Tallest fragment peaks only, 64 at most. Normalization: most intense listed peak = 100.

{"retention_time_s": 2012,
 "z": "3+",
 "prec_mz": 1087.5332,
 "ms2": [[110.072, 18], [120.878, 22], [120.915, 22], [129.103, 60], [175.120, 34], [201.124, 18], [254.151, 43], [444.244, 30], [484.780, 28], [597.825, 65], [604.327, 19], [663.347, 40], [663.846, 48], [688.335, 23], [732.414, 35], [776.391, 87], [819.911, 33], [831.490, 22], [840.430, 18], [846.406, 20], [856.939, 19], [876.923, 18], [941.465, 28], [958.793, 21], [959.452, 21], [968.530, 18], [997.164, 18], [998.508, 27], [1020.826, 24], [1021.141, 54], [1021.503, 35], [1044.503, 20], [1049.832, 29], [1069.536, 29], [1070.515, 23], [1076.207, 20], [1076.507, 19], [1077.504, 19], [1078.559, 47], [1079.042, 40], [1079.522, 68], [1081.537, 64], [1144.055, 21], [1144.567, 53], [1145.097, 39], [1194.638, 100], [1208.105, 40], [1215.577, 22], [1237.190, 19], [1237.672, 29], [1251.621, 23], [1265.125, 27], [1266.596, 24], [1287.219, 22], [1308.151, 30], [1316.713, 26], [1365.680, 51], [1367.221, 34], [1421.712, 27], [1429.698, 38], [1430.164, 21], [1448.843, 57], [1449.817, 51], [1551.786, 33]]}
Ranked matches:
1. LSAMQDSLKEYIENSPEMPEHVKNMALR [confident]
Calculated monoisotopic mass: 3259.5676 Da
Bond coverage: 20 of 27
Taxon: Methanococcus maripaludis
Precursor neutral mass: 3259.578 Da
Stretches of unproven order: A3-M4, S7-L8, P16-E17, P19-E20, N24-L27
Peak identities: 175.120: y_1 +R; 604.327: y_5; 732.414: y_6 +K; 831.490: y_7 +V; 968.530: y_8 +H; 484.780: y_8^2+; 1194.638: y_10 +PE; 597.825: y_10^2+; 663.347: y_11^2+ +M; 1551.786: y_13 +PE; 776.391: y_13^2+; 819.911: y_14^2+ +S; 876.923: y_15^2+ +N; 941.465: y_16^2+ +E; 1079.522: y_18^2+ +YI; 1144.055: y_19^2+ +E; 1208.105: y_20^2+ +K; 1308.151: y_22^2+ +SL; 1365.680: y_23^2+ +D; 1429.698: y_24^2+ +Q; 1020.826: y_26^3+ +AM; 1049.832: y_27^3+ +S; 201.124: b_2 +LS; 846.406: b_8; 1266.596: b_11 +KEY; 1070.515: y_18-18^2+; 254.151: b_3-18; 959.452: b_17-18^2+; 1081.537: prec-18^3+; 444.244: internal DSLK; 110.072: Imm-H; 663.846: y_11^2+ isotope; 1144.567: y_19^2+ isotope

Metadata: The study covers Nitratidesulfovibrio vulgaris str. Hildenborough and Methanococcus maripaludis S2. Sample details: treatment: monoculture; material: whole cells; medium: CCMA medium, anaerobic, 37 °C; time: stationary phase. The peptides result from digestion with trypsin. Peptides were fragmented with HCD and the spectra were recorded on Orbitrap Exploris 480.